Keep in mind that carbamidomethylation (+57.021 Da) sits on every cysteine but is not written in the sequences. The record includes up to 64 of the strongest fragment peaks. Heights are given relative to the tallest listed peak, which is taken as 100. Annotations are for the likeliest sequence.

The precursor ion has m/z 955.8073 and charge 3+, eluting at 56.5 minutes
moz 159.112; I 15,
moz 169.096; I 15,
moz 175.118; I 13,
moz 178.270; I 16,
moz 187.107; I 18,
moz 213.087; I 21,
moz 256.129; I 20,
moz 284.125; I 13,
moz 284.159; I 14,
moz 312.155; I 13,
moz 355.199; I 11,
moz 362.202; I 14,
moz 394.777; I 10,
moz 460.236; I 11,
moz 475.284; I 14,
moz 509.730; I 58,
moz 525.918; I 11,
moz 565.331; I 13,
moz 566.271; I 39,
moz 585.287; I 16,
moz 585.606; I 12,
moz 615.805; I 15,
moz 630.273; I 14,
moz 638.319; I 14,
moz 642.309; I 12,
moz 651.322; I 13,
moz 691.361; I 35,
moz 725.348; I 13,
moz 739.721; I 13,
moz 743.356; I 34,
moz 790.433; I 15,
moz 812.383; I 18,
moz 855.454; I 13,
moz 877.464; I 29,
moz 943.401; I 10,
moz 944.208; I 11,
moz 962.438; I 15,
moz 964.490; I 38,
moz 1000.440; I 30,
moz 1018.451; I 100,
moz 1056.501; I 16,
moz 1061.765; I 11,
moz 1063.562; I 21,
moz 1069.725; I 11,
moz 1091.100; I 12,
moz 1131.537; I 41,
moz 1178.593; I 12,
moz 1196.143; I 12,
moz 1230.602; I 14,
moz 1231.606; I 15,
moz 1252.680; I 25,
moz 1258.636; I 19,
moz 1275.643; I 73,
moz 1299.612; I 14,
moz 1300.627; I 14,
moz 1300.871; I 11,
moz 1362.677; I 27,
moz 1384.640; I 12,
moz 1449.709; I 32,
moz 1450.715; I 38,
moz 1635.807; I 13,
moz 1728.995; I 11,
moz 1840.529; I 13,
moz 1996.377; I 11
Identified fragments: 362.202: y3, 475.284: y4, 691.361: y6, 790.433: y7, 877.464: y8, 964.490: y9, 1063.562: y10, 1178.593: y11, 1275.643: y12, 638.319: y12++, 1362.677: y13, 1449.709: y14, 725.348: y14++, 1635.807: y16, 256.129: b3, 630.273: b7, 743.356: b8, 1018.451: b11, 1131.537: b12, 1230.602: b13, 812.383: b9-H2O, 1000.440: b11-H2O, 1299.612: b14-H2O, 159.112: internal-VS-CO, 169.096: internal-VS-H2O, 187.107: internal-VS, 213.087: internal-PD, 284.125: internal-PGE, 312.155: internal-PDV, 585.287: internal-PDVSSV, 1231.606: b13 isotope, 1450.715: y14 isotope
Suggested sequence: TPGESSAISMGIVSVSSPDVSSVSELTNK
Match probability: 0.98
Not ruled out: -
Elemental formula: C119H201N31O48S
Theoretical neutral mass: 2864.3961 Da
Organism: Homo sapiens
Neutral mass: 2864.400 Da

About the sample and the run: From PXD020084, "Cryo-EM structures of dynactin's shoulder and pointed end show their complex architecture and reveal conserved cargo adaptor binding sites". The biological material was derived from Homo sapiens. Structural study of the dynactin complex combining cryo-EM with crosslinking mass spectrometry to build models of the shoulder and pointed end. Purified dynactin was crosslinked with BS3, digested, and crosslinked peptides were enriched by strong cation exchange and size exclusion chromatography fractionation before LC-MS/MS; crosslinks support subunit assignment. Recorded for this sample: run type: fraction series; material: purified dynactin complex from brain; treatment: BS3 crosslinking; dose: 1.5 mM BS3; time: 2 hours crosslinking at 4 °C; extract: peptide size exclusion crosslink enrichment; fraction: SEC fraction 10. Digestion was done with trypsin. Tandem mass spectra were obtained on Orbitrap Fusion Lumos.